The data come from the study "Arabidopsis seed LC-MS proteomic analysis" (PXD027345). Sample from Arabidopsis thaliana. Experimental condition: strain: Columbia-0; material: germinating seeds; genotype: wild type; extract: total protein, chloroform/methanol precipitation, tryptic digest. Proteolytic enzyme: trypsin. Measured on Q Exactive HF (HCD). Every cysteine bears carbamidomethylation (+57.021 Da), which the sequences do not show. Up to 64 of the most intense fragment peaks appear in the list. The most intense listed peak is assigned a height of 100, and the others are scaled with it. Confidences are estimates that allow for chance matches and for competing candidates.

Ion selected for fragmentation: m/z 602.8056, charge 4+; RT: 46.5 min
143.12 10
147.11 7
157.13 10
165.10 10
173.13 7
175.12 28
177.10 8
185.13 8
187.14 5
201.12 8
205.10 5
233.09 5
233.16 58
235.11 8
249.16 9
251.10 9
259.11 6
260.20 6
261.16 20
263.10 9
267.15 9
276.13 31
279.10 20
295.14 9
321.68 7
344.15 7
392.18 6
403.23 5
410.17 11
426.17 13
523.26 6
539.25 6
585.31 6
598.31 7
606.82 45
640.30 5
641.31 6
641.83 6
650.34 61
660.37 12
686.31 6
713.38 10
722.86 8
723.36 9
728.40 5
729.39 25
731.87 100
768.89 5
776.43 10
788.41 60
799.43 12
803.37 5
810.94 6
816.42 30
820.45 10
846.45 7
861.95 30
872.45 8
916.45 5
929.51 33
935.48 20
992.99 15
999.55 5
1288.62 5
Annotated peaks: y1 +R at 175.12, y3 +LD at 403.23, y5 +EK at 660.37, y7 +PD at 872.45, y10 2+ +PSR at 606.82, y11 2+ +S at 650.34, y12 2+ +Y at 731.87, y13 2+ +L at 788.41, y14 2+ +F at 861.95, y15 2+ +F at 935.48, y16 2+ +D at 992.99, b2 +FL at 261.16, b4 +YD at 539.25, y5-H2O 2+ at 321.68, y11-NH3 2+ at 641.83, y12-H2O 2+ at 722.86, y12-NH3 2+ at 723.36, a2 at 233.16, YS-H2O internal at 233.09, DF-CO internal at 235.11, YS internal at 251.10, DF internal at 263.10, FF-CO internal at 267.15, YD internal at 279.10, FF internal at 295.14, LYD internal at 392.18, DFF internal at 410.17, YDF internal at 426.17, DFFL internal at 523.26
Peptide: FLYDFFLYSPSRPDEKLDR, 99%
Modified residues: none
Elemental formula: C114H162N26O32
Matched intensity: 64%
From protein: Putative transferase At4g12130, mitochondrial (At4g12130, Q8L733)
Position in protein: 98-116
Precursor neutral mass: 2407.193 Da
Order taken from the database: F1-L2, P10-R12, P13-D14, E15-K16, L17-D18